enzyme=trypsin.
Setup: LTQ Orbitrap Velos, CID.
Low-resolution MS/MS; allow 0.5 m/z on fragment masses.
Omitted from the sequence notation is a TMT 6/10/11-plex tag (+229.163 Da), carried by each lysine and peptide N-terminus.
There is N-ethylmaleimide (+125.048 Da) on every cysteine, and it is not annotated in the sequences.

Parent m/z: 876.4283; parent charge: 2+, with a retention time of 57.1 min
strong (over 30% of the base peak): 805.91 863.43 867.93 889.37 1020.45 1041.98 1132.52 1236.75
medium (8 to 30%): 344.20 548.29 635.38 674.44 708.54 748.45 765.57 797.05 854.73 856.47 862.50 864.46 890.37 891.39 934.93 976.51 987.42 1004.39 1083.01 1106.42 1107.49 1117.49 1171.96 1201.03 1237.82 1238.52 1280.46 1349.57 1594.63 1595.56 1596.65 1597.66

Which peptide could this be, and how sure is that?
#1 NQYIDLMNQCR - 99%

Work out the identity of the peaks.
889.37 y6; 1004.39 y7; 1117.49 y8; 1280.46 y9; 344.20 b1; 635.38 b3; 748.45 b4; 863.43 b5; 976.51 b6; 1349.57 b9; 987.42 y7-NH3; 864.46 b5 M+1; 890.37 y6 M+1

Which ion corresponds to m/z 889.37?
mz=889.37; ion=y6; description=the last 6 residues (LMNQCR), charge 1+